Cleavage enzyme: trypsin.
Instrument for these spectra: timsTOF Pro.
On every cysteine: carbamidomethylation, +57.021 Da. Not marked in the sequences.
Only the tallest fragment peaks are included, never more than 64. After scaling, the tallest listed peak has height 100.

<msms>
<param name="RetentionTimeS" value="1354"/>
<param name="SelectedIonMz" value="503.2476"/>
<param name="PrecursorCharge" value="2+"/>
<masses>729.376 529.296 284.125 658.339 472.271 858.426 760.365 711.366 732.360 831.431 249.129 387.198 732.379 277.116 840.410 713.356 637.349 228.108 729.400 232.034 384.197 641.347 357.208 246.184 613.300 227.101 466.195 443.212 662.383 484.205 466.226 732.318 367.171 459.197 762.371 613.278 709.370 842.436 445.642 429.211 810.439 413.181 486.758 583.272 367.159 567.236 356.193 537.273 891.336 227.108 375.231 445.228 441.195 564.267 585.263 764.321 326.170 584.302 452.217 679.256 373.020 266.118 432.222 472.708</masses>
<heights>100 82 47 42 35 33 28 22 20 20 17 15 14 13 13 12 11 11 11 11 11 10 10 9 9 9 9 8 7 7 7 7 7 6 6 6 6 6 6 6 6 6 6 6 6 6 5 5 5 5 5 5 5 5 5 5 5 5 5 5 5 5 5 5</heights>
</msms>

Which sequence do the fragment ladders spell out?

In neutral form, the 2+ precursor at m/z 503.2476 has a mass of 1004.481 Da.

y ions, from the C-terminus, starting at water plus a proton (19.018):
y2 246.184: +227.166 = a gap (could be K + V, in either order)
y3 375.231: +129.047 = E
y4 472.271: +97.040 = P
y5 529.296: +57.025 = G
y6 658.339: +129.043 = E
y7 729.376: +71.037 = A
y8 858.426: +129.050 = E
Beyond the last y ion, up to the whole peptide (MH+): 147.06 = F

Sequence with mass gaps: FEAEGPE(227.166 Da).

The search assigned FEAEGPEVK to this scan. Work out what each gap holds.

Gap 227.166 -> VK (227.163)
Peptide mass: 1004.481 Da (calculated).

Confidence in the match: secure
Peak assignments: 227.101 PE internal, 246.184 y2, 277.116 b2, 284.125 EGP internal, 326.170 PEV internal, 356.193 y7-H2O++, 357.208 y3-H2O, 375.231 y3, 459.197 b4-H2O, 472.271 y4, 529.296 y5, 658.339 y6, 711.366 y7-H2O, 729.376 y7, 840.410 y8-H2O, 858.426 y8